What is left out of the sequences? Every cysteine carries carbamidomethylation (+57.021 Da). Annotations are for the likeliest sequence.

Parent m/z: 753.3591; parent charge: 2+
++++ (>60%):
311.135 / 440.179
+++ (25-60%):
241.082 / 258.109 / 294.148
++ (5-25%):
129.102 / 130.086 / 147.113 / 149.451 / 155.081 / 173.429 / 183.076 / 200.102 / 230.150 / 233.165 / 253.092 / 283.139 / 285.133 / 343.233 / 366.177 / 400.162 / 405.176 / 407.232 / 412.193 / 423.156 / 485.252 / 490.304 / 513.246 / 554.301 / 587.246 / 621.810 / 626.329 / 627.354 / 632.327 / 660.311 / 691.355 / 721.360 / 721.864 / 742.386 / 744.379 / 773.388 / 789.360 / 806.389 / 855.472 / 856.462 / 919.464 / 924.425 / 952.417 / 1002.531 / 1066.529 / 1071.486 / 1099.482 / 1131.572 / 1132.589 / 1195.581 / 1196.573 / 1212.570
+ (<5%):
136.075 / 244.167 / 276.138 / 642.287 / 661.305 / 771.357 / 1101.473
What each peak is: 147.113 (y1+ +K), 294.148 (y2+ +M(+15.99)), 407.232 (y3+ +I), 554.301 (y4+ +F), 691.355 (y5+ +H), 806.389 (y6+ +D), 919.464 (y7+ +I), 1066.529 (y8+ +F), 1195.581 (y9+ +E), 183.076 (b2+ +(-17.03)-QA), 311.135 (b3+ +Q), 440.179 (b4+ +E), 587.246 (b5+ +F), 952.417 (b8+ +IDH), 1099.482 (b9+ +F), 1212.570 (b10+ +I), 129.102 (y1-H2O+), 130.086 (y1-NH3+), 230.150 (y2-CH4SO+), 276.138 (y2-H2O+), 343.233 (y3-CH4SO+), 490.304 (y4-CH4SO+), 742.386 (y6-CH4SO+), 789.360 (y6-NH3+), 855.472 (y7-CH4SO+), 423.156 (b4-NH3+), 155.081 (a2+), 283.139 (a3+), 924.425 (a8+), 1071.486 (a9+), 721.360 (p-CH4SO++), 200.102 (int AQ), 253.092 (int DH), 258.109 (int QE), 285.133 (int HF), 366.177 (int IDH), 400.162 (int DHF), 405.176 (int QEF), 513.246 (int FIDH), 721.864 (p-CH4SO++ M+1)
Sequence: (-17.03)-QAQEFIDHFIM(+15.99)K
Match confidence: firm, 99%
Elemental formula: C69H100N16O20S
Theoretical neutral mass: 1504.7021 Da
Intensity explained: 76%
Backbone bonds with an ion: 10 of 11
Taxon: Fusobacterium nucleatum
Measured neutral mass: 1504.704 Da
Stretches of unproven order: Q1-A2

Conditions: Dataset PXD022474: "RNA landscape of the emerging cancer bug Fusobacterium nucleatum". Biological source: Fusobacterium nucleatum subsp. nucleatum ATCC 23726. Sample conditions: strain: ATCC 23726. Proteins were proteolysed with trypsin. MS instrument: Orbitrap Fusion | fragmentation: HCD.